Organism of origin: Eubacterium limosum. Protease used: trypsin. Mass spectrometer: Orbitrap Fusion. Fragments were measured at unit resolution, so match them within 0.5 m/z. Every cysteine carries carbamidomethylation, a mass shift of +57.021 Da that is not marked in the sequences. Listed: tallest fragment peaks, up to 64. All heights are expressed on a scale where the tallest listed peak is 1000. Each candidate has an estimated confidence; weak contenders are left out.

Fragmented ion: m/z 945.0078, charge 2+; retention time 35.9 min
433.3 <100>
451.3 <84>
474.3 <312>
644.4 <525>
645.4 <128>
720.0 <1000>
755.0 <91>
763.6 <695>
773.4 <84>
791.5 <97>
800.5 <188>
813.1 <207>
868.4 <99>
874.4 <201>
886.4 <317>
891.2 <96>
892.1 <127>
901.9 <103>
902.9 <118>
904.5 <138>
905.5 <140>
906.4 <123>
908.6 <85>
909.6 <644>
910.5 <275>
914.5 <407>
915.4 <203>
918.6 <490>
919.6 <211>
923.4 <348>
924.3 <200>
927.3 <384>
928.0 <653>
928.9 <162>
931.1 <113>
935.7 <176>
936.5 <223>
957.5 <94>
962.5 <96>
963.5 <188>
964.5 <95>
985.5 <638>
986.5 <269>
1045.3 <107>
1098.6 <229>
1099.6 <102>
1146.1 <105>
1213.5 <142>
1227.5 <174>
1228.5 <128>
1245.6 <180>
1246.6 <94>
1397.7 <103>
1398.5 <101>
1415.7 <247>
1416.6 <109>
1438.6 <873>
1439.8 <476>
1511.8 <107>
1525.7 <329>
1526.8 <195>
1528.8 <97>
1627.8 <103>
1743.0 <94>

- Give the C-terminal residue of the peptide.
  Lysine (K).

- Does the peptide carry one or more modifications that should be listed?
  The answer is no.

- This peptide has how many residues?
  The peptide has 18 residues.

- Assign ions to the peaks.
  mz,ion
720.0,y14++
1438.6,y14
763.6,y15++
985.5,y10
644.4,y6
1439.8,y14 iso1
914.5,y9
1525.7,y15
886.4,b8-H2O
474.3,y4
986.5,y10 iso1
1415.7,b14
1098.6,y11
813.1,y16++
915.4,y9 iso1
1526.8,y15 iso1
800.5,y8
1245.6,b12
1227.5,b12-H2O
1213.5,y12
904.5,b8
645.4,y6 iso1
1416.6,b14 iso1
1397.7,b14-H2O
1627.8,b16
1099.6,y11 iso1
1398.5,b14-H2O iso1
433.3,b4-H2O
1528.8,b15
957.5,b9-H2O
1743.0,b17
1246.6,b12 iso1
451.3,b4
773.4,b7-H2O

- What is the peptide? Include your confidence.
  YTVSPQDIANGVGILVDK
Confidence: almost certain, 99%

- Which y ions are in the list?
  y4, y6, y8, y9, y10, y11, y12, y14, y15 and y16.

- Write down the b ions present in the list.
  b4, b8, b12, b14, b15, b16 and b17.